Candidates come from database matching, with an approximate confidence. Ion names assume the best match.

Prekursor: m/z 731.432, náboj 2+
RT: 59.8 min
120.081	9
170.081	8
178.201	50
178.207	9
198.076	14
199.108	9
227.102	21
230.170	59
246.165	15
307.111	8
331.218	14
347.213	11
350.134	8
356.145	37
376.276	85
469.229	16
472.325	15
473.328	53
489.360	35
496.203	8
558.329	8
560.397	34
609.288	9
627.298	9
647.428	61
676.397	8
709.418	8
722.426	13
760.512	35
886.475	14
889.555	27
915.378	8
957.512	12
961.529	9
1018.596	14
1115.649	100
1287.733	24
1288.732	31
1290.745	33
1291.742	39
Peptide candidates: unidentified
Precursor neutral mass: 1460.849 Da

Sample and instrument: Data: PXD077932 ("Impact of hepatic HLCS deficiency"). Material from Mus musculus was analysed. The sample: run type: fraction series; material: liver; genotype: Hlcs floxed; time: 24 h fasted; tmt mix: eGFP-injected control and iCre-injected Hlcs liver knockout; fraction: 20. Protease: trypsin. Mass spectrometer Orbitrap Fusion Lumos, fragmentation HCD.